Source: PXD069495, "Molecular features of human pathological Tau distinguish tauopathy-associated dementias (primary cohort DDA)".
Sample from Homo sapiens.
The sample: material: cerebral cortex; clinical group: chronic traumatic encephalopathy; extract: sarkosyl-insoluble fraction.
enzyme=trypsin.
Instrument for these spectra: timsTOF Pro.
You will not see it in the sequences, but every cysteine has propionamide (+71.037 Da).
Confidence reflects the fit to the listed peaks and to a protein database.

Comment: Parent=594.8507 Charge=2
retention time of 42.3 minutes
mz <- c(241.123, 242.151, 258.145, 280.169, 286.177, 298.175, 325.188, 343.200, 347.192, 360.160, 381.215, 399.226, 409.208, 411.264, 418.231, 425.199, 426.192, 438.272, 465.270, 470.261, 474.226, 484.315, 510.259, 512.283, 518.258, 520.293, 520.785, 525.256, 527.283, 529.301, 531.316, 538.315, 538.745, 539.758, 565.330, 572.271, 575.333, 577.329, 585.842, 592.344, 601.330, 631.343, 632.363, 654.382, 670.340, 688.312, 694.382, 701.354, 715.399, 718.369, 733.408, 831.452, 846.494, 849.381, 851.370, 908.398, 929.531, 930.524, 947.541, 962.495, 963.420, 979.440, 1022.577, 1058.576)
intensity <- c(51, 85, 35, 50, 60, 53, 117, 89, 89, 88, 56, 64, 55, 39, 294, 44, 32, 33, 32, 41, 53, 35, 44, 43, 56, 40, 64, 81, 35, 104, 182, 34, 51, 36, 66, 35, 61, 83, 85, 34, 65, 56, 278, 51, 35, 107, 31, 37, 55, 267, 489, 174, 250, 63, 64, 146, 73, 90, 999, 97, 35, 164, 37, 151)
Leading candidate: LQTLTTIAAEK, almost certain
Modifications: none
Molecular formula: C52H93N13O18
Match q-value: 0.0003
Precursor neutral mass: 1187.687 Da
Residues whose order the peaks leave open: L1-Q2, A9-K11
Peaks accounted for:
- b2, 242.151
- y2-H2O, 258.145
- TIA internal, 286.177
- b3-H2O, 325.188
- b3, 343.200
- y3, 347.192
- y4, 418.231
- b4-H2O, 438.272
- y9-H2O++, 465.270
- y10-H2O++, 529.301
- y5, 531.316
- precursor-H2O++, 585.842
- y6, 632.363
- y7-H2O, 715.399
- y7, 733.408
- y8, 846.494
- y9-H2O, 929.531
- y9-NH3, 930.524
- y9, 947.541
- y10-NH3, 1058.576